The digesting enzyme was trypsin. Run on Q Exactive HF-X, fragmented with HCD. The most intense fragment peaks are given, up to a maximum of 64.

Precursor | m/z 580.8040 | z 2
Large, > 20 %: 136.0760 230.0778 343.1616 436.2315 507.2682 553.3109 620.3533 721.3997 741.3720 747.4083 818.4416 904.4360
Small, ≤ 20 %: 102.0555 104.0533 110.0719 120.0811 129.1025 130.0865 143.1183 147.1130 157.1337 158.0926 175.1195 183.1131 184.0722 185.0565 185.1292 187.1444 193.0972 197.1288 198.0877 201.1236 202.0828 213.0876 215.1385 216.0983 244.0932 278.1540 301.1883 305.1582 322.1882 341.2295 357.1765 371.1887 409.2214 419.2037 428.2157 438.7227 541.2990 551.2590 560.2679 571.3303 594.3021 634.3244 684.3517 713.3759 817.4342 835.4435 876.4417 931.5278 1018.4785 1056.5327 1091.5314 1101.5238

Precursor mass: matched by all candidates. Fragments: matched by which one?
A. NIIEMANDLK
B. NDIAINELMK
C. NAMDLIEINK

B = NDIAINELMK. Totals of matched b and y ions: 1 for A, 8 for B and 1 for C.

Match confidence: 99%
Interpreted peaks: 102.0555 imm. E | 104.0533 imm. M | 129.1025 y1-H2O | 130.0865 y1-NH3 | 147.1130 y1 | 202.0828 a2 | 230.0778 b2 | 278.1540 y2 | 343.1616 b3 | 357.1765 internal INE | 428.2157 internal AINE | 634.3244 y5 | 747.4083 y6 | 818.4416 y7 | 931.5278 y8
Likely also present: ALRPDMGYNTLANFR (3+, m/z 580.30): 175.1195 y1 | 185.1292 b2 | 322.1882 y2 | 341.2295 b3 | 436.2315 y3 | 507.2682 y4 | 553.3109 b5 | 620.3533 y5 | 684.3517 b6 | 721.3997 y6 | 741.3720 b7 | 835.4435 y7 | 904.4360 b8 | 1018.4785 b9